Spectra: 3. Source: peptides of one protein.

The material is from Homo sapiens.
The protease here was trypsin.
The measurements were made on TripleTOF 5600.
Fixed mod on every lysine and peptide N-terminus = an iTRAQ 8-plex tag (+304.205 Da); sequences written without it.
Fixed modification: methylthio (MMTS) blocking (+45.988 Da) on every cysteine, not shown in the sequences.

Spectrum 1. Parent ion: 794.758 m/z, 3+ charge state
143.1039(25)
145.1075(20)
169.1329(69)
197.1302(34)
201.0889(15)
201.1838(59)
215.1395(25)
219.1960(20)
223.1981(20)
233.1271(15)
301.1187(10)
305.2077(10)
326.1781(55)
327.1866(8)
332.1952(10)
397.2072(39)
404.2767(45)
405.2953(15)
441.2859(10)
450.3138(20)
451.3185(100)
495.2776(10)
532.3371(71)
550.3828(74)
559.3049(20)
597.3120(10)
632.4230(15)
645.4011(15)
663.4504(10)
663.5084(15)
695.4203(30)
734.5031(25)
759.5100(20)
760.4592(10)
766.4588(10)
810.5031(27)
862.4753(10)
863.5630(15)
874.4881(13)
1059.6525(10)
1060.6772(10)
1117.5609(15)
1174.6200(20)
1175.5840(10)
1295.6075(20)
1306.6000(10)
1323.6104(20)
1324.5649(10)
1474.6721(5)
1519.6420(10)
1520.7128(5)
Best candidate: VQVQDNEGCPVEALVK (99%)
Peak labels: internal PVEA 397.2072 | b1 404.2767 | y1 451.3185 | b2 532.3371 | y2 550.3828 | y4 734.5031 | y5 863.5630 | b5 874.4881 | y7 1059.6525 | b7 1117.5609 | b8 1174.6200 | b9 1323.6104

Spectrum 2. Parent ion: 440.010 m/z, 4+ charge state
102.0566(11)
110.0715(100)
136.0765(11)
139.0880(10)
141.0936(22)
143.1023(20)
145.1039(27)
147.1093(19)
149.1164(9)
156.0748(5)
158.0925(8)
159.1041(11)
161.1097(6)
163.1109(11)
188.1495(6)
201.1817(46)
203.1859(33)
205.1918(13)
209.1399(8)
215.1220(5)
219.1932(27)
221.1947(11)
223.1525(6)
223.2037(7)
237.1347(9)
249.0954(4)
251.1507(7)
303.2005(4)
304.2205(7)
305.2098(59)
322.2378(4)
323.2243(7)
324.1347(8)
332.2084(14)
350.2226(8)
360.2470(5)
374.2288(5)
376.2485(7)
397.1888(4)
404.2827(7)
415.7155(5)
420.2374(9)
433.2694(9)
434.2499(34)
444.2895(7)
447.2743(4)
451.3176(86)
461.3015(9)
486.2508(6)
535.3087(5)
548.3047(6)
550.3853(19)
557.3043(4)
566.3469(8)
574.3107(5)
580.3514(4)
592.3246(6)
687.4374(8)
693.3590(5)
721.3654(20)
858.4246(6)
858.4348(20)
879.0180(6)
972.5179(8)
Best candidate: ETGEHLVHVK (99%)
Peak labels: Imm-H 110.0715 | intact tag 305.2098 | b1 434.2499 | y1 451.3176 | b6 2+ 486.2508 | b2 535.3087 | y2 550.3853 | b3-H2O 574.3107 | b3 592.3246 | y3 687.4374 | b4 721.3654 | b5 858.4246

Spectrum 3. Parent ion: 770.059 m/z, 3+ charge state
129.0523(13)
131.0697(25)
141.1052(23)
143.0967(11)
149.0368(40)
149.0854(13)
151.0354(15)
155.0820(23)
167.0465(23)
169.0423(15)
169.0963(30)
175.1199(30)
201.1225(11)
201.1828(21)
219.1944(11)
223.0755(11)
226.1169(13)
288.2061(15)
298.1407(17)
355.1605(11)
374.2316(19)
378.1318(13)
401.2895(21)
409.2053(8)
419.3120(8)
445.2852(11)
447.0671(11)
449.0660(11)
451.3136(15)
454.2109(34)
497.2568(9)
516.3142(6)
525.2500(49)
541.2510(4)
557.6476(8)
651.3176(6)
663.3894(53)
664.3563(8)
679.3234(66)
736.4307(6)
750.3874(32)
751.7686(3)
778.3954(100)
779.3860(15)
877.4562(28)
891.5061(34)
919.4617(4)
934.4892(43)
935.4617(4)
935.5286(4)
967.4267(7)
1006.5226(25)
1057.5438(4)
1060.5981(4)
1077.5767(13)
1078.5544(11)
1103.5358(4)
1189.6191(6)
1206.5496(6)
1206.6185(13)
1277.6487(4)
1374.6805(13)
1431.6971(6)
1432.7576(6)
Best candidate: CAPGVVGPAEADIDFDIIR (99%)
Peak labels: internal PG 155.0820 | internal AP 169.0963 | y1 175.1199 | y2 288.2061 | internal PAE 298.1407 | internal GPAE 355.1605 | internal DFD 378.1318 | y3 401.2895 | b1 454.2109 | a2 497.2568 | y4 516.3142 | b2 525.2500 | y5 663.3894 | b4 679.3234 | b5 778.3954 | b6 877.4562 | y7 891.5061 | y18-NH3 2+ 919.4617 | b7 934.4892 | y8 1006.5226 | y9 1077.5767 | y10 1206.6185 | y11 1277.6487 | y12 1374.6805 | y13 1431.6971

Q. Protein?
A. Filamin-A (FLNA, P21333).